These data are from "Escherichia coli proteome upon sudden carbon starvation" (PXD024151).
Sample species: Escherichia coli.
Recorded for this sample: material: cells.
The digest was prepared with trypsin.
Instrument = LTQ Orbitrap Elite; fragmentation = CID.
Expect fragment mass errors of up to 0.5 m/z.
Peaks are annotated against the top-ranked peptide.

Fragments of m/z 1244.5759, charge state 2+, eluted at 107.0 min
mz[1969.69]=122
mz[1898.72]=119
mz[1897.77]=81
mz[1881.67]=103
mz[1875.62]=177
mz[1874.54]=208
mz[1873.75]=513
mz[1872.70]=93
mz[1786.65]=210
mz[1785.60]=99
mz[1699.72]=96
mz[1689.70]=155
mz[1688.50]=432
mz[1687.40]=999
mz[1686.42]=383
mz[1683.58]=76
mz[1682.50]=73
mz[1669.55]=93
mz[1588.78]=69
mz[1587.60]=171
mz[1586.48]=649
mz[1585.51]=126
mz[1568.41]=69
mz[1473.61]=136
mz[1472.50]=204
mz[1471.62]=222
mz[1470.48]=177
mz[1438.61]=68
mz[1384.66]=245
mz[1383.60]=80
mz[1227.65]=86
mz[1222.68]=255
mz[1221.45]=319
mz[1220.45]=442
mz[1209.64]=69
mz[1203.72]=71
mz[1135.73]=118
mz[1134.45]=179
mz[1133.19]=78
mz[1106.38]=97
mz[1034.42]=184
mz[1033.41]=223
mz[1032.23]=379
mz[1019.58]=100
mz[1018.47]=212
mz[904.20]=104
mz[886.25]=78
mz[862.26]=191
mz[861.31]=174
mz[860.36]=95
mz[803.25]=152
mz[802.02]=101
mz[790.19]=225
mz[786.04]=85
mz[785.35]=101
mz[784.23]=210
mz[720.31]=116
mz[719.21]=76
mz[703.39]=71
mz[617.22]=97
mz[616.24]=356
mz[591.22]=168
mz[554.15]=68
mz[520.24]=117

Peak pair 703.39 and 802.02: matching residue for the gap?
The spacing comes out at 98.63. That corresponds to valine (V), residue mass 99.07.

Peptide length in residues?
The peptide has 23 residues.

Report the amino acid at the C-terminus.
Lysine (K).

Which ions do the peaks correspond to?
y4 = 520.24 | y5 = 591.22 | y6 = 719.21 | y7 = 790.19 | y8 = 861.31 | y10 = 1032.23 | y11 = 1133.19 | y12 = 1220.45 | y13 = 1383.60 | y14 = 1470.48 | y15 = 1585.51 | y16 = 1686.42 | y17 = 1785.60 | y18 = 1872.70 | b5 = 616.24 | b6 = 703.39 | b7 = 802.02 | b9 = 1018.47 | b18 = 1897.77 | y15-NH3 = 1568.41 | y16-NH3 = 1669.55 | b7-H2O = 784.23 | b8-NH3 = 886.25 | b13-H2O = 1438.61 | b5 iso1 = 617.22 | b7-H2O iso1 = 785.35 | b9 iso1 = 1019.58 | y10 iso1 = 1033.41 | y12 iso1 = 1221.45

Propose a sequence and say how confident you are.
MQENISVTDSYSTGNAAQAMLEK (prob. 99%)

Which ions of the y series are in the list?
y4, y5, y6, y7, y8, y10, y11, y12, y13, y14, y15, y16, y17 and y18.

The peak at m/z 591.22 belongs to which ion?
Peak m/z 591.22 -> y5: the last 5 residues (AMLEK), charge 1+.

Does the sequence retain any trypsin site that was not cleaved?
There are none.